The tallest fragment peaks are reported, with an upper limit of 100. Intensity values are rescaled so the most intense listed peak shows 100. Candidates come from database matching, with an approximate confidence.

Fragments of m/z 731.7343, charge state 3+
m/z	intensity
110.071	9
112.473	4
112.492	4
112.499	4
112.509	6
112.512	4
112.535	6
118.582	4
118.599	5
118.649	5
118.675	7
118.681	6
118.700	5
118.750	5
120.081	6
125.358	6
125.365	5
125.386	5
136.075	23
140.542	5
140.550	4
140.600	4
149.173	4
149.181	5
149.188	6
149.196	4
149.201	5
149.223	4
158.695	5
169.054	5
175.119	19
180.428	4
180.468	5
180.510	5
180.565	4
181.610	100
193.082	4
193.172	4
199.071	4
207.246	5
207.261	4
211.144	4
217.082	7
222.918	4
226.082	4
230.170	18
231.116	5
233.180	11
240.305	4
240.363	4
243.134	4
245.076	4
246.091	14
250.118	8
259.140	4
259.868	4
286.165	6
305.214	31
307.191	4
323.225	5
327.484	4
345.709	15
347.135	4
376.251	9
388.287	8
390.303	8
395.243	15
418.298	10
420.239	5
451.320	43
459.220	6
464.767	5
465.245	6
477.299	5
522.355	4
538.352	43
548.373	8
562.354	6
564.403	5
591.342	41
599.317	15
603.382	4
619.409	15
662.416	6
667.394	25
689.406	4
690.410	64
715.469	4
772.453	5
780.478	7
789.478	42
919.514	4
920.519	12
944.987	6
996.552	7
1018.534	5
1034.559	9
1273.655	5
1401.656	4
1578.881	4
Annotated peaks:
136.075	Y immonium
305.214	intact tag
376.251	b(1)
451.320	y(1)
477.299	b(2)
538.352	y(2)
591.342	b(3)
662.416	a(4)
667.394	y(3)
690.410	b(4)
772.453	b(5)-NH3
780.478	y(4)
789.478	b(5)
920.519	b(6)
996.552	y(6)
1034.559	b(7)
1273.655	y(8)
First choice: [TMTpro]-ATNVVMNYSEIESK[TMTpro]
Match probability: 90%
PTMs: a TMTpro tag on the N-terminus and a TMTpro tag on K14; Explained intensity: 39%; Backbone bonds with an ion: 12 of 13; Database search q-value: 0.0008

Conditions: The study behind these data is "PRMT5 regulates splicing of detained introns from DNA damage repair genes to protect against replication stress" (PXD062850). The sample was taken from Homo sapiens. Sample conditions: material: Merkel cell carcinoma cells. Cleaved with trypsin. The peptide ions were fragmented by HCD; the mass spectrometer was Orbitrap Eclipse.